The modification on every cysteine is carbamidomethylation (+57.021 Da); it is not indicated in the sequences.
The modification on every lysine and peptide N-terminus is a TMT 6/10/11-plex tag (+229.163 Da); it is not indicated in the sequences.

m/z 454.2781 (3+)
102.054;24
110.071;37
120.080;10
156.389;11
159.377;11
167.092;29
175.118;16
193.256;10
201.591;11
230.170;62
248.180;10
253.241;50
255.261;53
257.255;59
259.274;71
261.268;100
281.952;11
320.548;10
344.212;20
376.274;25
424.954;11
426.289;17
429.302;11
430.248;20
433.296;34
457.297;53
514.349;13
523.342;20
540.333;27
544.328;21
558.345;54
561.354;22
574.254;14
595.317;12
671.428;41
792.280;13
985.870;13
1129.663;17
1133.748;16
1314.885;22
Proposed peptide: NITLEQGK (confident)
Bond coverage: 7 of 7; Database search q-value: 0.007; Protein: Aldehyde dehydrogenase domain-containing protein (MGAL_10B070901, A0A8B6EUV2); Location: 114-121; Protein's organism: Mytilus galloprovincialis; Measured neutral mass: 1359.812 Da; Order not fixed by the main ion series: none
Assignments: 102.054: imm(E) | 230.170: cleaved tag | 344.212: b1+ | 376.274: y1+ | 429.302: a2+ | 433.296: y2+ | 457.297: b2+ | 540.333: b3-H2O+ | 544.328: y3-NH3+ | 558.345: b3+ | 561.354: y3+ | 671.428: b4+

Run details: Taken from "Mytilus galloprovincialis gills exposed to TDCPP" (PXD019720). Sample species: Mytilus galloprovincialis. Sample conditions: run type: fraction series; material: gills; mixed conditions: control, solvent control (acetone) and TDCPP 10 µg/L at 7 and 28 days; extract: high pH reversed-phase peptide fraction; fraction: fraction 5. The proteins underwent trypsin digestion. The spectra were recorded on LTQ Orbitrap Elite.